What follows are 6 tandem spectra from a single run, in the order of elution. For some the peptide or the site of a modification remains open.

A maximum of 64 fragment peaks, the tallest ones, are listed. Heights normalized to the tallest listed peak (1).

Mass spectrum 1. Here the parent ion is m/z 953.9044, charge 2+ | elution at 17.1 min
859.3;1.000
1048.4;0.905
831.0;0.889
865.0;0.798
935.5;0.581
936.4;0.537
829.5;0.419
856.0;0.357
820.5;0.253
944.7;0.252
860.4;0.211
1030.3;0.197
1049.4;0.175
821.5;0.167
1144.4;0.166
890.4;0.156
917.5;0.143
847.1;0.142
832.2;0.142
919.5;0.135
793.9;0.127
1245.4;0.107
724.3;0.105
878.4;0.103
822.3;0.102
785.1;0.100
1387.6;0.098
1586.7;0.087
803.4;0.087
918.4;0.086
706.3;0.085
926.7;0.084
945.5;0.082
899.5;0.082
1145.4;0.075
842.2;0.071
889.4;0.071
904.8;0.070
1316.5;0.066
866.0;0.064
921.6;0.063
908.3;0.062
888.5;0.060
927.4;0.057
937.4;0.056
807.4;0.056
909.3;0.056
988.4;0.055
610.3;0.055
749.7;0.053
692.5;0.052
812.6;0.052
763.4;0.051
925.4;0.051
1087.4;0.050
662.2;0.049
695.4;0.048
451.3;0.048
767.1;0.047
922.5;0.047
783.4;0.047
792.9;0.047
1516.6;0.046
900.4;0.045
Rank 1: GSYGSTAHASEPGGQQAAAC[+57.0215] (90%)
Fragment ions:
859.3;1.000 = y9
1048.4;0.905 = b11
831.0;0.889 = unassigned
865.0;0.798 = b19++
935.5;0.581 = unassigned
936.4;0.537 = unassigned
829.5;0.419 = b18++
856.0;0.357 = unassigned
820.5;0.253 = unassigned
944.7;0.252 = p-H2O++
860.4;0.211 = y9 M+1
1030.3;0.197 = b11-H2O
1049.4;0.175 = b11 M+1
821.5;0.167 = unassigned
1144.4;0.166 = unassigned
890.4;0.156 = unassigned
917.5;0.143 = unassigned
847.1;0.142 = unassigned
832.2;0.142 = unassigned
919.5;0.135 = b10
793.9;0.127 = b17++
1245.4;0.107 = unassigned
724.3;0.105 = unassigned
878.4;0.103 = unassigned
822.3;0.102 = unassigned
785.1;0.100 = unassigned
1387.6;0.098 = b15
1586.7;0.087 = b17
803.4;0.087 = unassigned
918.4;0.086 = unassigned
706.3;0.085 = unassigned
926.7;0.084 = unassigned
945.5;0.082 = unassigned
899.5;0.082 = unassigned
1145.4;0.075 = unassigned
842.2;0.071 = unassigned
889.4;0.071 = unassigned
904.8;0.070 = unassigned
1316.5;0.066 = unassigned
866.0;0.064 = unassigned
921.6;0.063 = unassigned
908.3;0.062 = unassigned
888.5;0.060 = unassigned
927.4;0.057 = unassigned
937.4;0.056 = unassigned
807.4;0.056 = unassigned
909.3;0.056 = unassigned
988.4;0.055 = y10
610.3;0.055 = unassigned
749.7;0.053 = unassigned
692.5;0.052 = unassigned
812.6;0.052 = unassigned
763.4;0.051 = unassigned
925.4;0.051 = y19++
1087.4;0.050 = unassigned
662.2;0.049 = unassigned
695.4;0.048 = unassigned
451.3;0.048 = unassigned
767.1;0.047 = unassigned
922.5;0.047 = unassigned
783.4;0.047 = unassigned
792.9;0.047 = unassigned
1516.6;0.046 = unassigned
900.4;0.045 = unassigned

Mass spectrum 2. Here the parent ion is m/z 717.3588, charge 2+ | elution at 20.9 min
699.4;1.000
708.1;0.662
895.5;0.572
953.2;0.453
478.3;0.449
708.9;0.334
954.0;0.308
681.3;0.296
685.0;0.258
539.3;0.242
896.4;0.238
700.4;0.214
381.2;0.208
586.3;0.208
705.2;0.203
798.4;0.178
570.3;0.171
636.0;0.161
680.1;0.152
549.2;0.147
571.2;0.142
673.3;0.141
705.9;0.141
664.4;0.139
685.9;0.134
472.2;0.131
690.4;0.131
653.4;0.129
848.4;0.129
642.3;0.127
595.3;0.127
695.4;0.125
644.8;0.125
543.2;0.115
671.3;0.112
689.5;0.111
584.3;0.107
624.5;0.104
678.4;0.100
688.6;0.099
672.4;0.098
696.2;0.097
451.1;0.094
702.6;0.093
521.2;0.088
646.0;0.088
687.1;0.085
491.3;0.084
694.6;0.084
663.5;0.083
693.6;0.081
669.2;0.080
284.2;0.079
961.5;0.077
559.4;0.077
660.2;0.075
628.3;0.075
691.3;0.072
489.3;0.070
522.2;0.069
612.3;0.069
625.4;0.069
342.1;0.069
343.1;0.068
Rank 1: PGAGGAQPPDSPAGVR (80%)
Fragment ions:
699.4;1.000 = unassigned
708.1;0.662 = p-H2O++
895.5;0.572 = y9
953.2;0.453 = unassigned
478.3;0.449 = unassigned
708.9;0.334 = unassigned
954.0;0.308 = unassigned
681.3;0.296 = unassigned
685.0;0.258 = unassigned
539.3;0.242 = b7
896.4;0.238 = y9 M+1
700.4;0.214 = unassigned
381.2;0.208 = unassigned
586.3;0.208 = y6
705.2;0.203 = unassigned
798.4;0.178 = y8
570.3;0.171 = unassigned
636.0;0.161 = unassigned
680.1;0.152 = unassigned
549.2;0.147 = unassigned
571.2;0.142 = unassigned
673.3;0.141 = unassigned
705.9;0.141 = unassigned
664.4;0.139 = unassigned
685.9;0.134 = unassigned
472.2;0.131 = unassigned
690.4;0.131 = unassigned
653.4;0.129 = unassigned
848.4;0.129 = b10
642.3;0.127 = unassigned
595.3;0.127 = unassigned
695.4;0.125 = unassigned
644.8;0.125 = unassigned
543.2;0.115 = unassigned
671.3;0.112 = unassigned
689.5;0.111 = unassigned
584.3;0.107 = unassigned
624.5;0.104 = unassigned
678.4;0.100 = unassigned
688.6;0.099 = unassigned
672.4;0.098 = unassigned
696.2;0.097 = unassigned
451.1;0.094 = unassigned
702.6;0.093 = unassigned
521.2;0.088 = b7-H2O
646.0;0.088 = unassigned
687.1;0.085 = unassigned
491.3;0.084 = unassigned
694.6;0.084 = unassigned
663.5;0.083 = unassigned
693.6;0.081 = unassigned
669.2;0.080 = unassigned
284.2;0.079 = unassigned
961.5;0.077 = unassigned
559.4;0.077 = unassigned
660.2;0.075 = unassigned
628.3;0.075 = unassigned
691.3;0.072 = unassigned
489.3;0.070 = unassigned
522.2;0.069 = unassigned
612.3;0.069 = unassigned
625.4;0.069 = unassigned
342.1;0.069 = unassigned
343.1;0.068 = unassigned

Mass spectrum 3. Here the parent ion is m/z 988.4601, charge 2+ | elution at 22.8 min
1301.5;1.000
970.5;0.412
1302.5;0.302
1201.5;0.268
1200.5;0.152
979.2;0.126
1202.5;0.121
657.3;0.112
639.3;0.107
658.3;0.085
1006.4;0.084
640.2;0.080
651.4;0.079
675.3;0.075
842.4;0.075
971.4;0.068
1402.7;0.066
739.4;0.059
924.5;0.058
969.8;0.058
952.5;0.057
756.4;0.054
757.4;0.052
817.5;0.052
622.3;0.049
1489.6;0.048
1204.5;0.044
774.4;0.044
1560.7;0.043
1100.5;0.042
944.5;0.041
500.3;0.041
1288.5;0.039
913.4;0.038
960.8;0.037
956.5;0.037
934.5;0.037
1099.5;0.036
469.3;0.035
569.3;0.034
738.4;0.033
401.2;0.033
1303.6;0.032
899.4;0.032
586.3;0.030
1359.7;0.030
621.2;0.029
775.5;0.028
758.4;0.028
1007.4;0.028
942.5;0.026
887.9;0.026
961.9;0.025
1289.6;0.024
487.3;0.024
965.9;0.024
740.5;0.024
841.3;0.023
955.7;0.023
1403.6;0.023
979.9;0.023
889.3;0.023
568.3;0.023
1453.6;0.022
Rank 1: TNTVASTPPTPTC[+57.0215]EDAASR (90%)
Fragment ions:
1301.5;1.000 = y12
970.5;0.412 = b10
1302.5;0.302 = y12 M+1
1201.5;0.268 = unassigned
1200.5;0.152 = unassigned
979.2;0.126 = p-H2O++
1202.5;0.121 = unassigned
657.3;0.112 = b7-H2O
639.3;0.107 = unassigned
658.3;0.085 = unassigned
1006.4;0.084 = y9
640.2;0.080 = unassigned
651.4;0.079 = y12++
675.3;0.075 = b7
842.4;0.075 = unassigned
971.4;0.068 = b10 M+1
1402.7;0.066 = y13
739.4;0.059 = unassigned
924.5;0.058 = unassigned
969.8;0.058 = unassigned
952.5;0.057 = b10-H2O
756.4;0.054 = unassigned
757.4;0.052 = unassigned
817.5;0.052 = unassigned
622.3;0.049 = unassigned
1489.6;0.048 = y14
1204.5;0.044 = y11
774.4;0.044 = unassigned
1560.7;0.043 = y15
1100.5;0.042 = unassigned
944.5;0.041 = unassigned
500.3;0.041 = unassigned
1288.5;0.039 = unassigned
913.4;0.038 = unassigned
960.8;0.037 = unassigned
956.5;0.037 = unassigned
934.5;0.037 = unassigned
1099.5;0.036 = unassigned
469.3;0.035 = b5-H2O
569.3;0.034 = unassigned
738.4;0.033 = unassigned
401.2;0.033 = unassigned
1303.6;0.032 = unassigned
899.4;0.032 = unassigned
586.3;0.030 = unassigned
1359.7;0.030 = unassigned
621.2;0.029 = unassigned
775.5;0.028 = unassigned
758.4;0.028 = unassigned
1007.4;0.028 = y9 M+1
942.5;0.026 = a10
887.9;0.026 = unassigned
961.9;0.025 = unassigned
1289.6;0.024 = unassigned
487.3;0.024 = b5
965.9;0.024 = unassigned
740.5;0.024 = unassigned
841.3;0.023 = unassigned
955.7;0.023 = unassigned
1403.6;0.023 = y13 M+1
979.9;0.023 = unassigned
889.3;0.023 = unassigned
568.3;0.023 = unassigned
1453.6;0.022 = unassigned

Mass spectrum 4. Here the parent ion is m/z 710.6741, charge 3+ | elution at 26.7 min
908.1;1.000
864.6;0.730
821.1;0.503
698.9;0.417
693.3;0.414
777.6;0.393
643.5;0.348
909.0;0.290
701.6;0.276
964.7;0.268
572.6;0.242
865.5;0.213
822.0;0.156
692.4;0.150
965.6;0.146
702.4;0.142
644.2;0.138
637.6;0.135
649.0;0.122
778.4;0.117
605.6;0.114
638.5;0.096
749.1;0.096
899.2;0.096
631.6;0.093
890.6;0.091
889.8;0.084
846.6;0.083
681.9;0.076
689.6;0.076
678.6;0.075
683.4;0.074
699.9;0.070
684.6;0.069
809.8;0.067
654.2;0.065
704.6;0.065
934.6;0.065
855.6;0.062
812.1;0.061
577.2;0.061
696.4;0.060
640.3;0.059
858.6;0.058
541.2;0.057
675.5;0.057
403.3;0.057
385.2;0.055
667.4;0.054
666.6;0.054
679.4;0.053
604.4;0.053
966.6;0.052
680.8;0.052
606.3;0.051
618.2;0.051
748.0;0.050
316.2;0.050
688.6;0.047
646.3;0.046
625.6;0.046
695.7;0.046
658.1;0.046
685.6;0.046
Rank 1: DLSSSSGSLSLSHGSSSLEHR (90%)
Fragment ions:
908.1;1.000 = y18++
864.6;0.730 = y17++
821.1;0.503 = y16++
698.9;0.417 = unassigned
693.3;0.414 = unassigned
777.6;0.393 = y15++
643.5;0.348 = unassigned
909.0;0.290 = unassigned
701.6;0.276 = b15++
964.7;0.268 = unassigned
572.6;0.242 = unassigned
865.5;0.213 = unassigned
822.0;0.156 = unassigned
692.4;0.150 = unassigned
965.6;0.146 = unassigned
702.4;0.142 = unassigned
644.2;0.138 = unassigned
637.6;0.135 = unassigned
649.0;0.122 = y12++
778.4;0.117 = unassigned
605.6;0.114 = y11++
638.5;0.096 = unassigned
749.1;0.096 = y14++
899.2;0.096 = y18-H2O++
631.6;0.093 = unassigned
890.6;0.091 = unassigned
889.8;0.084 = unassigned
846.6;0.083 = unassigned
681.9;0.076 = unassigned
689.6;0.076 = unassigned
678.6;0.075 = unassigned
683.4;0.074 = unassigned
699.9;0.070 = unassigned
684.6;0.069 = unassigned
809.8;0.067 = unassigned
654.2;0.065 = unassigned
704.6;0.065 = unassigned
934.6;0.065 = unassigned
855.6;0.062 = unassigned
812.1;0.061 = unassigned
577.2;0.061 = b6
696.4;0.060 = unassigned
640.3;0.059 = unassigned
858.6;0.058 = unassigned
541.2;0.057 = unassigned
675.5;0.057 = unassigned
403.3;0.057 = b4
385.2;0.055 = b4-H2O
667.4;0.054 = unassigned
666.6;0.054 = unassigned
679.4;0.053 = unassigned
604.4;0.053 = unassigned
966.6;0.052 = unassigned
680.8;0.052 = unassigned
606.3;0.051 = unassigned
618.2;0.051 = unassigned
748.0;0.050 = unassigned
316.2;0.050 = b3
688.6;0.047 = unassigned
646.3;0.046 = unassigned
625.6;0.046 = unassigned
695.7;0.046 = unassigned
658.1;0.046 = unassigned
685.6;0.046 = unassigned

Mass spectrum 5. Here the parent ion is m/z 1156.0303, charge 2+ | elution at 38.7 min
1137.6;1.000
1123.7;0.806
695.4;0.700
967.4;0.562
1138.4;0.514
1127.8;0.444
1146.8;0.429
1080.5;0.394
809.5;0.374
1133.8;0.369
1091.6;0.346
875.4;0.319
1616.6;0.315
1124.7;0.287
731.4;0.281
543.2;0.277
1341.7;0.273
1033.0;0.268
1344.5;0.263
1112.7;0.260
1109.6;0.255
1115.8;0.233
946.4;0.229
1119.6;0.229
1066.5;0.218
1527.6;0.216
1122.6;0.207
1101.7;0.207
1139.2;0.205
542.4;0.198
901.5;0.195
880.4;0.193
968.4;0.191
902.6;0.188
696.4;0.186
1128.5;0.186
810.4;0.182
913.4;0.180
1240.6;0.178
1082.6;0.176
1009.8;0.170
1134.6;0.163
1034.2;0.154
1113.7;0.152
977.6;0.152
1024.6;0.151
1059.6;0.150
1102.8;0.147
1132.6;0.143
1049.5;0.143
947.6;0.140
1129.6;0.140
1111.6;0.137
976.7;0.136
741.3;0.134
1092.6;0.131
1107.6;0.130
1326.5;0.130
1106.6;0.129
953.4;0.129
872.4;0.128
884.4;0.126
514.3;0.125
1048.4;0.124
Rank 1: VFCNM[+15.9949]ETGETCISANPLNVPR (90%)
Fragment ions:
1137.6;1.000 = unassigned
1123.7;0.806 = unassigned
695.4;0.700 = y6
967.4;0.562 = y9
1138.4;0.514 = unassigned
1127.8;0.444 = unassigned
1146.8;0.429 = p-H2O++
1080.5;0.394 = y10
809.5;0.374 = y7
1133.8;0.369 = unassigned
1091.6;0.346 = unassigned
875.4;0.319 = unassigned
1616.6;0.315 = b15
1124.7;0.287 = unassigned
731.4;0.281 = unassigned
543.2;0.277 = unassigned
1341.7;0.273 = unassigned
1033.0;0.268 = y19++
1344.5;0.263 = b12
1112.7;0.260 = unassigned
1109.6;0.255 = unassigned
1115.8;0.233 = unassigned
946.4;0.229 = unassigned
1119.6;0.229 = unassigned
1066.5;0.218 = unassigned
1527.6;0.216 = unassigned
1122.6;0.207 = unassigned
1101.7;0.207 = unassigned
1139.2;0.205 = unassigned
542.4;0.198 = unassigned
901.5;0.195 = unassigned
880.4;0.193 = y8
968.4;0.191 = y9 M+1
902.6;0.188 = unassigned
696.4;0.186 = y6 M+1
1128.5;0.186 = b10
810.4;0.182 = y7 M+1
913.4;0.180 = unassigned
1240.6;0.178 = unassigned
1082.6;0.176 = unassigned
1009.8;0.170 = unassigned
1134.6;0.163 = unassigned
1034.2;0.154 = unassigned
1113.7;0.152 = unassigned
977.6;0.152 = unassigned
1024.6;0.151 = unassigned
1059.6;0.150 = unassigned
1102.8;0.147 = unassigned
1132.6;0.143 = unassigned
1049.5;0.143 = unassigned
947.6;0.140 = unassigned
1129.6;0.140 = b10 M+1
1111.6;0.137 = unassigned
976.7;0.136 = unassigned
741.3;0.134 = unassigned
1092.6;0.131 = unassigned
1107.6;0.130 = unassigned
1326.5;0.130 = b12-H2O
1106.6;0.129 = y20++
953.4;0.129 = unassigned
872.4;0.128 = unassigned
884.4;0.126 = unassigned
514.3;0.125 = unassigned
1048.4;0.124 = unassigned

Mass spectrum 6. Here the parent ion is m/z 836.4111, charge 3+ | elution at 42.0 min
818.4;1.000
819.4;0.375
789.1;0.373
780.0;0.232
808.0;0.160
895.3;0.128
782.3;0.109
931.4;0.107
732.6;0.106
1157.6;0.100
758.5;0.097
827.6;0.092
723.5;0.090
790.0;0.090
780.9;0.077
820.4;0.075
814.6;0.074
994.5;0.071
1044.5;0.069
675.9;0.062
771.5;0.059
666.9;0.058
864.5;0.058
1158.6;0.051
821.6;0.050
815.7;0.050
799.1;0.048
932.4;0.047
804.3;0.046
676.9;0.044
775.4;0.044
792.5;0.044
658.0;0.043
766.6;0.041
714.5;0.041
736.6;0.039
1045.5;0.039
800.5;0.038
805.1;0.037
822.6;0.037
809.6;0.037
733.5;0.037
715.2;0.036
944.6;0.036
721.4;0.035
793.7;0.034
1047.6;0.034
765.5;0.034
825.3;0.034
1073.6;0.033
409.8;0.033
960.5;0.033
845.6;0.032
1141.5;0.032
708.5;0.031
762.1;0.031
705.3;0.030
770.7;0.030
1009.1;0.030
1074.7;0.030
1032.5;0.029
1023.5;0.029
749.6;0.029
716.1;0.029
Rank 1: SSEQN[+0.9840]GM[+15.9949]EQKTIILIPSDLAC[+57.0215]R (70%); SSEQ[+0.9840]NGM[+15.9949]EQKTIILIPSDLAC[+57.0215]R (5%)
Fragment ions (first sequence):
818.4;1.000 = y7
819.4;0.375 = y7 M+1
789.1;0.373 = b14++
780.0;0.232 = b14-H2O++
808.0;0.160 = unassigned
895.3;0.128 = unassigned
782.3;0.109 = unassigned
931.4;0.107 = y8
732.6;0.106 = b13++
1157.6;0.100 = y10
758.5;0.097 = unassigned
827.6;0.092 = unassigned
723.5;0.090 = b13-H2O++
790.0;0.090 = unassigned
780.9;0.077 = unassigned
820.4;0.075 = unassigned
814.6;0.074 = y14++
994.5;0.071 = unassigned
1044.5;0.069 = y9
675.9;0.062 = unassigned
771.5;0.059 = unassigned
666.9;0.058 = unassigned
864.5;0.058 = unassigned
1158.6;0.051 = y10 M+1
821.6;0.050 = unassigned
815.7;0.050 = unassigned
799.1;0.048 = unassigned
932.4;0.047 = y8 M+1
804.3;0.046 = unassigned
676.9;0.044 = unassigned
775.4;0.044 = unassigned
792.5;0.044 = unassigned
658.0;0.043 = unassigned
766.6;0.041 = unassigned
714.5;0.041 = unassigned
736.6;0.039 = unassigned
1045.5;0.039 = y9 M+1
800.5;0.038 = unassigned
805.1;0.037 = unassigned
822.6;0.037 = unassigned
809.6;0.037 = unassigned
733.5;0.037 = unassigned
715.2;0.036 = unassigned
944.6;0.036 = unassigned
721.4;0.035 = y6
793.7;0.034 = unassigned
1047.6;0.034 = unassigned
765.5;0.034 = unassigned
825.3;0.034 = unassigned
1073.6;0.033 = unassigned
409.8;0.033 = unassigned
960.5;0.033 = unassigned
845.6;0.032 = unassigned
1141.5;0.032 = unassigned
708.5;0.031 = unassigned
762.1;0.031 = unassigned
705.3;0.030 = unassigned
770.7;0.030 = unassigned
1009.1;0.030 = unassigned
1074.7;0.030 = unassigned
1032.5;0.029 = unassigned
1023.5;0.029 = unassigned
749.6;0.029 = unassigned
716.1;0.029 = unassigned

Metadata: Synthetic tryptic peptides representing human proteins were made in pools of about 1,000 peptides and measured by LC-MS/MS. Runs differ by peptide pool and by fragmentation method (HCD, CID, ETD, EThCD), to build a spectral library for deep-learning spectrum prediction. Note that the data were acquired on Orbitrap Fusion ETD with CID fragmentation. Low-resolution MS/MS; allow 0.5 m/z on fragment masses. The sample consists of synthetic peptides.